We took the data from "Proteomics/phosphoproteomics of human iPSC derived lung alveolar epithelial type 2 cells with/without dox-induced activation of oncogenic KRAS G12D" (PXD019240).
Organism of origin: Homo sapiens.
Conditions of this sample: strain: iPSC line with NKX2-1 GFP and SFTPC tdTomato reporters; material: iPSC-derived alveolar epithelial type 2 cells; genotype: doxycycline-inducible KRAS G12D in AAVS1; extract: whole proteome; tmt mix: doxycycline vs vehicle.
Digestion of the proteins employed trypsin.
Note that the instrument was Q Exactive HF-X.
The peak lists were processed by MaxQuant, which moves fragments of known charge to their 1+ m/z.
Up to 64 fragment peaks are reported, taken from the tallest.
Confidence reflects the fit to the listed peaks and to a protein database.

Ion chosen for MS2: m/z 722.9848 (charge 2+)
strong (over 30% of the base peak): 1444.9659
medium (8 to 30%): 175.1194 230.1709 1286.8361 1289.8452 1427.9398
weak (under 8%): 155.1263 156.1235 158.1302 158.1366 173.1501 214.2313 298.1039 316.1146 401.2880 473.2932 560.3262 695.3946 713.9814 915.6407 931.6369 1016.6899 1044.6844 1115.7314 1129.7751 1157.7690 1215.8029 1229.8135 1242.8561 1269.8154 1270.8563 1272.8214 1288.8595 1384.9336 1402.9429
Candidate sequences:
#1 K(tmt)K(tmt)LSELLR: low, 45%
#2 (tmt)-KK(tmt)LSELLR: very low, 15%
#3 something unlisted: low, 40%
Too few site-determining ions to place the modification firmly.
Ion assignments, taking the likeliest candidate: y1 at 175.1194, y3 at 401.2880, b4 at 915.6407, b5 at 1044.6844, b6 at 1157.7690, b7 at 1270.8563, a5 at 1016.6899, a6 at 1129.7751, a7 at 1242.8561, parent-H2O^2 at 713.9814, parent at 1444.9659, tag ion at 230.1709